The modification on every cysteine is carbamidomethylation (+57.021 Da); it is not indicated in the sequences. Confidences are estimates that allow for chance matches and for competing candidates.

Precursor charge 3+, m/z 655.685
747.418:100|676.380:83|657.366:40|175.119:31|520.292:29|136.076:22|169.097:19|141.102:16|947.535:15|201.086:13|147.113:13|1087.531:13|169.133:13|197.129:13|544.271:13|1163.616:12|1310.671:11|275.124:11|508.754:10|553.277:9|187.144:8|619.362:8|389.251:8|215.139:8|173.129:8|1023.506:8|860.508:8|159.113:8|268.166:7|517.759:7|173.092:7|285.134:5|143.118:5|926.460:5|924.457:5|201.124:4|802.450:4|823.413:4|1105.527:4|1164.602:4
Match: APVIHHFSESIAGVMTIR
Est. probability: 99%
Other contenders: n/a
Mods: none; Cleavages seen: 12 of 17; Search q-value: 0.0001; Neutral mass: 1964.033 Da; Order not shown by the fragments: A1-P2, I4-H6, S8-E9, T16-I17
Annotated peaks:
747.418:100 (y7+)|676.380:83 (y6+)|657.366:40 (?)|175.119:31 (y1+)|520.292:29 (y4+)|136.076:22 (?)|169.097:19 (b2+)|141.102:16 (a2+)|947.535:15 (y9+)|201.086:13 (?)|147.113:13 (?)|1087.531:13 (b10-H2O+)|169.133:13 (int PV-CO)|197.129:13 (int PV)|544.271:13 (b10-H2O++)|1163.616:12 (y11+)|1310.671:11 (y12+)|275.124:11 (int HH)|508.754:10 (?)|553.277:9 (b10++)|187.144:8 (int TI-CO)|619.362:8 (y5+)|389.251:8 (y3+)|215.139:8 (int TI)|173.129:8 (int SI-CO)|1023.506:8 (?)|860.508:8 (y8+)|159.113:8 (?)|268.166:7 (b3+)|517.759:7 (?)|173.092:7 (?)|285.134:5 (int HF)|143.118:5 (?)|926.460:5 (?)|924.457:5 (?)|201.124:4 (int SI)|802.450:4 (?)|823.413:4 (?)|1105.527:4 (?)|1164.602:4 (?)

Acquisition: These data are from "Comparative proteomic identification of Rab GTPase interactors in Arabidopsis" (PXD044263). The origin of the sample is Arabidopsis thaliana. Recorded for this sample: strain: Col-0; material: roots; treatment: naphthyl acetic acid; dose: 5 µM; time: 3 days after treatment (17 days growth); medium: 0.3x Murashige and Skoog, 1% sucrose, liquid; extract: anti-GFP co-immunoprecipitation of crosslinked microsomes. For digestion, trypsin was used. Run on Q Exactive.